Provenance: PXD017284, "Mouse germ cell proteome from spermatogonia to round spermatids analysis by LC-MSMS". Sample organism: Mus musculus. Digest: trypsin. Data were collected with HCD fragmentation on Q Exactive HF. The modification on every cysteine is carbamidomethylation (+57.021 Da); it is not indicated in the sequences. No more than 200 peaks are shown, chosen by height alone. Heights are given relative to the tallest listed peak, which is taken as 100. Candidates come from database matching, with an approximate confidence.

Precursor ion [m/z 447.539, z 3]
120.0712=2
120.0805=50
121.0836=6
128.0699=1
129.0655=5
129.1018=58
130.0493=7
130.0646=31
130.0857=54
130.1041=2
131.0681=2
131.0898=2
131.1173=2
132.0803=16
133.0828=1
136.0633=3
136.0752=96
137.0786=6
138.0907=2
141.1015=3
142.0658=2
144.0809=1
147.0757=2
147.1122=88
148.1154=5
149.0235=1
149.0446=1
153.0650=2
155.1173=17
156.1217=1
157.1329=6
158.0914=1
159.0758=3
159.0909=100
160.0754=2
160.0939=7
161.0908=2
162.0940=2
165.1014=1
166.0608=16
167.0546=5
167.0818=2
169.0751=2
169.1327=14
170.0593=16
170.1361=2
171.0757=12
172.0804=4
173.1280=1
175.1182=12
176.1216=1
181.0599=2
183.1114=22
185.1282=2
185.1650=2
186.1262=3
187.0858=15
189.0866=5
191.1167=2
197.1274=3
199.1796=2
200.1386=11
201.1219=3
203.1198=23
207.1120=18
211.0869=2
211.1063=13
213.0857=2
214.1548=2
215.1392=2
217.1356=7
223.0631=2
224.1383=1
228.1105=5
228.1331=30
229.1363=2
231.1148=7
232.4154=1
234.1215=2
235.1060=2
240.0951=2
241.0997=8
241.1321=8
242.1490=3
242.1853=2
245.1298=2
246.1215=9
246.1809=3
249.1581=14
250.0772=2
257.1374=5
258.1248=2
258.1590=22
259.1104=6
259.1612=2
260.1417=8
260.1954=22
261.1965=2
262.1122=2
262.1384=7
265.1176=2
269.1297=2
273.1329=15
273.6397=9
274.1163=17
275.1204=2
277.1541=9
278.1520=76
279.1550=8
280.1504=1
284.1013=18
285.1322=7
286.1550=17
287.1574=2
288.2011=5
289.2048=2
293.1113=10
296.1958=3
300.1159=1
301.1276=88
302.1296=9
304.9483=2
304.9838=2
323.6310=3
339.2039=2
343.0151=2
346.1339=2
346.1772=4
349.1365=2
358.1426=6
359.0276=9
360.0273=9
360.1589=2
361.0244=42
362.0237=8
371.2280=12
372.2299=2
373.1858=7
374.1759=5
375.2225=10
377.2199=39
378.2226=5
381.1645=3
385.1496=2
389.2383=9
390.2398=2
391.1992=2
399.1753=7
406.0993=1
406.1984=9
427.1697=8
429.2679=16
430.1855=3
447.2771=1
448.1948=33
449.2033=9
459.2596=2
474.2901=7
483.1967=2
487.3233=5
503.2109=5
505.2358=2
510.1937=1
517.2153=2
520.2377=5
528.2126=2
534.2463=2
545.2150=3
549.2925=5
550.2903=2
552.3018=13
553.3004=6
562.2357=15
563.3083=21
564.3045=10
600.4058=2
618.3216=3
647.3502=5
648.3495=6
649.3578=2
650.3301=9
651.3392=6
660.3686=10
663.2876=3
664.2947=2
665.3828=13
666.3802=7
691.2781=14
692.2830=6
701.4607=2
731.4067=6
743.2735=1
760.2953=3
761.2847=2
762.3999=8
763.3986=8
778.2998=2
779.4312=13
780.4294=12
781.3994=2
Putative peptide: YHFNESWVMK
Estimated confidence: 99%
Modifications: none
Share of listed intensity explained: 50%
Bonds covered: 6 of 9
Protein: Ubiquitin carboxyl-terminal hydrolase 26 (Usp26, Q99MX1)
Protein positions: 514-523
Species: Mus musculus
Ions assigned: [(147.11, "y1 +K"), (278.15, "y2 +M"), (377.22, "y3 +V"), (650.33, "y5 +SW"), (301.13, "b2 +YH"), (562.24, "b4 +FN"), (691.28, "b5 +E"), (129.10, "y1-H2O"), (130.09, "y1-NH3"), (260.14, "y2-H2O"), (273.64, "y4-NH3²⁺"), (430.19, "b3-H2O"), (545.22, "b4-NH3"), (760.30, "b6-H2O"), (761.28, "b6-NH3"), (273.13, "a2"), (534.25, "a4"), (663.29, "a5"), (203.12, "int(VM-CO)"), (231.11, "int(VM)"), (246.12, "int(SW-CO)"), (257.14, "int(HF-CO)"), (258.16, "int(WV-CO)"), (274.12, "int(SW)"), (285.13, "int(HF)"), (286.16, "int(WV)"), (373.19, "int(SWV)"), (399.18, "int(HFN)"), (120.08, "imm(F)"), (136.08, "imm(Y)"), (159.09, "imm(W)"), (121.08, "imm(F) iso1"), (131.09, "y1-NH3 iso1"), (137.08, "imm(Y) iso1"), (148.12, "y1 iso1"), (160.09, "imm(W) iso1"), (259.16, "int(WV-CO) iso1"), (275.12, "int(SW) iso1"), (279.16, "y2 iso1"), (287.16, "int(WV) iso1"), (302.13, "b2 iso1"), (378.22, "y3 iso1"), (651.34, "y5 iso1"), (664.29, "a5 iso1"), (692.28, "b5 iso1")]